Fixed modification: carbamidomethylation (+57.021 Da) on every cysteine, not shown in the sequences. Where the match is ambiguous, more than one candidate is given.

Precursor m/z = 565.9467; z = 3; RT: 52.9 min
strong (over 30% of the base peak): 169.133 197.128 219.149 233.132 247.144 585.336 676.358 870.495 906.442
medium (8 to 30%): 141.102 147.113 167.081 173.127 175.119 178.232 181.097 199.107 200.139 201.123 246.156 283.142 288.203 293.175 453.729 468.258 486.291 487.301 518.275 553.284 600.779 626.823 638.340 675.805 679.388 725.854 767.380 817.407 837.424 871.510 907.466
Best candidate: FVVFAKS(+79.97)HDPIEAR (very high, 99%)
Modified residues: phosphorylation on S7; Elemental formula: C75H115N20O23P; Intensity explained: 47%; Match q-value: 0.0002; Order taken from the database: F1-V2, F4-S7, H8-D9, P10-E12
Fragment matches:
m/z 175.12: y1
m/z 200.14: internal-AK
m/z 219.15: a2
m/z 246.16: y2
m/z 247.14: b2
m/z 293.18: y5(2+)
m/z 453.73: y8-98(2+)
m/z 553.28: y10-98(2+)
m/z 585.34: y5
m/z 626.82: y11-98(2+)
m/z 675.81: y11(2+)
m/z 676.36: y12-98(2+)
m/z 837.42: y7
m/z 906.44: y8-98

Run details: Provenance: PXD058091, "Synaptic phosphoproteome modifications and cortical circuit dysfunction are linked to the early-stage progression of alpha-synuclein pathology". Species of origin: Mus musculus. Recorded for this sample: strain: C57; material: sensorimotor cortex homogenate; treatment: alpha-synuclein preformed fibrils; time: 3 months post-injection; extract: phosphopeptide enrichment (PolyMAC). The sample was digested using trypsin. Peptides were fragmented with HCD and the spectra were recorded on Orbitrap Fusion Lumos.